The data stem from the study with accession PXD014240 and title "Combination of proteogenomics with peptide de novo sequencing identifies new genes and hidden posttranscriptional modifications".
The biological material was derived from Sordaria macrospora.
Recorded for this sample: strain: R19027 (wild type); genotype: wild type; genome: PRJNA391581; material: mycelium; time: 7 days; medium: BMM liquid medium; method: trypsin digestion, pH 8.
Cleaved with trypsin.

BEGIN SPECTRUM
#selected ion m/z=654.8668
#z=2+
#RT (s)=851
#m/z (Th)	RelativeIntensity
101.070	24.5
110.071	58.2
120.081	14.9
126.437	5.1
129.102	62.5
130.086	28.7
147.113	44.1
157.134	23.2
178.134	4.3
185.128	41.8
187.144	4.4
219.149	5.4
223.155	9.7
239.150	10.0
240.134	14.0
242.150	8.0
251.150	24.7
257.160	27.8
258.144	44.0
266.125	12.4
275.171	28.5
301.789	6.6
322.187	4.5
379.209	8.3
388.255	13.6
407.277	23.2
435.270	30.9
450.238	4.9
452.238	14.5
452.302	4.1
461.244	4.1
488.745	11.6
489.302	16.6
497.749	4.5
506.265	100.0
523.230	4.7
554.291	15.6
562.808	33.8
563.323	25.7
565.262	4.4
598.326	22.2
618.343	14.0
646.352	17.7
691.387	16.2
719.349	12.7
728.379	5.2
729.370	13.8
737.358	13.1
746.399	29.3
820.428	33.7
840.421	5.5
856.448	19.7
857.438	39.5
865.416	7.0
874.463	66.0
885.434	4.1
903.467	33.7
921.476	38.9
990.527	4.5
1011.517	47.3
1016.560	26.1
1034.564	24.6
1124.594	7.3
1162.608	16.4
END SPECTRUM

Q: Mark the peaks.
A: 147.113 is y1, 275.171 is y2, 388.255 is y3, 489.302 is y4, 618.343 is y5, 746.399 is y6, 874.463 is y7, 1011.517 is y8, 506.265 is y8++, 1124.594 is y9, 562.808 is y9++, 598.326 is y10++, 185.128 is b2, 435.270 is b4, 563.323 is b5, 691.387 is b6, 820.428 is b7, 921.476 is b8, 461.244 is b8++, 1034.564 is b9, 1162.608 is b10, 129.102 is y1-H2O, 130.086 is y1-NH3, 257.160 is y2-H2O, 258.144 is y2-NH3, 729.370 is y6-NH3, 856.448 is y7-H2O, 857.438 is y7-NH3, 497.749 is y8-NH3++, 554.291 is y9-NH3++, 903.467 is b8-H2O, 452.238 is b8-H2O++, 1016.560 is b9-H2O, 157.134 is a2, 407.277 is a4, 646.352 is precursor-NH3++, 223.155 is internal LH-CO, 242.150 is internal LQ, 251.150 is internal LH, 266.125 is internal HQ, 322.187 is internal ALH, 379.209 is internal LHQ, 101.070 is immonium Q, 110.071 is immonium H

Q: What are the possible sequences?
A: LALHQQETLQK, 0.99

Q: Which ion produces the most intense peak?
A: Identity of m/z 506.265: y8++ - the last 8 residues (HQQETLQK), charge 2+.

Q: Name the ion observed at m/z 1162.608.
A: Identity of m/z 1162.608: b10 - the first 10 residues (LALHQQETLQ), charge 1+.

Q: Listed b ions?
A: b2, b4, b5, b6, b7, b8, b9 and b10.